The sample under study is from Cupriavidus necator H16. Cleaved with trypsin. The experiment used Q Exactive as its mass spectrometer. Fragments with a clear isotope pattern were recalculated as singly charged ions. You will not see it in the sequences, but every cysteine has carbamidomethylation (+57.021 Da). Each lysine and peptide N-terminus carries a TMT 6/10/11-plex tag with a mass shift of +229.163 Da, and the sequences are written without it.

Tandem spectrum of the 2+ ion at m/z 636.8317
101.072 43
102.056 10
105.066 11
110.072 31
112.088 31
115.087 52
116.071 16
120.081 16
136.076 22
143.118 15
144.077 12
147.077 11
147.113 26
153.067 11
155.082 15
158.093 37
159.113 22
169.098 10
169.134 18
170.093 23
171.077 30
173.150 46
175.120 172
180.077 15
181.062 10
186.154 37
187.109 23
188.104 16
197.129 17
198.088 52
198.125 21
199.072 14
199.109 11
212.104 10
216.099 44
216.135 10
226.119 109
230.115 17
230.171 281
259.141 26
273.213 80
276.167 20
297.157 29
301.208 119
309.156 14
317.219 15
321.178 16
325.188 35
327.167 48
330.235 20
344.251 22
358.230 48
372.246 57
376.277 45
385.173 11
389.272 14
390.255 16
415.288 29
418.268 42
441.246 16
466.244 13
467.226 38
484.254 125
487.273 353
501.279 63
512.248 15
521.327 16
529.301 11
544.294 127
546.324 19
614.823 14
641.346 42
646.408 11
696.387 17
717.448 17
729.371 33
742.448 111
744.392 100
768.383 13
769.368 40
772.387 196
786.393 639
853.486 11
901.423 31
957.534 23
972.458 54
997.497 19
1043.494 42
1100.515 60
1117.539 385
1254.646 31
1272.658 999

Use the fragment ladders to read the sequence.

Neutral mass 1271.649 Da (precursor m/z 636.8317, 2+).

y ladder as read from the C-terminus, with water plus a proton (19.018) as the base:
y1 175.120: +156.102 = R
y2 276.167: +101.047 = T
y4 501.279: +225.112 = a gap that fits P + Q (order open)
y6 729.371: +228.092 = a gap that fits D + L/I, or E + V, or M + P, or N + N (order open)
y7 786.393: +57.022 = G
y8 901.423: +115.030 = D
y9 972.458: +71.035 = A
Final y -> MH+: 300.20 = A with the terminal +229.16

b-ion ladder, read starting at the N-terminus, from a single proton (1.007):
b1 301.208: +300.201 = A with the terminal +229.16
b2 372.246: +71.038 = A
b3 487.273: +115.027 = D
b4 544.294: +57.021 = G
b5 641.346: +97.052 = P
b6 772.387: +131.041 = M
b8 997.497: +225.110 = a gap that fits P + Q (order open)
End of the b ladder to MH+ - H2O: 257.15 = a gap that fits R + T (order open)

Partial sequence: AADGPM(225.110 Da)TR.

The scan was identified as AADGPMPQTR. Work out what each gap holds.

PQ accounts for the 225.110 gap (calc. 225.111).
Its calculated mass is 1271.650 Da, and the precursor gives 1271.649.

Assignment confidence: confident, 99%
Identified fragments:
175.120 → y1
276.167 → y2
501.279 → y4
729.371 → y6
786.393 → y7
901.423 → y8
972.458 → y9
301.208 → b1
372.246 → b2
487.273 → b3
544.294 → b4
641.346 → b5
772.387 → b6
997.497 → b8
158.093 → y1-NH3
259.141 → y2-NH3
484.254 → y4-NH3
768.383 → y7-H2O
769.368 → y7-NH3
273.213 → a1
344.251 → a2
744.392 → a6
1272.658 → precursor
309.156 → internal PQT-H2O
327.167 → internal PQT
101.072 → imm Q
112.088 → imm R-NH3
230.171 → whole tag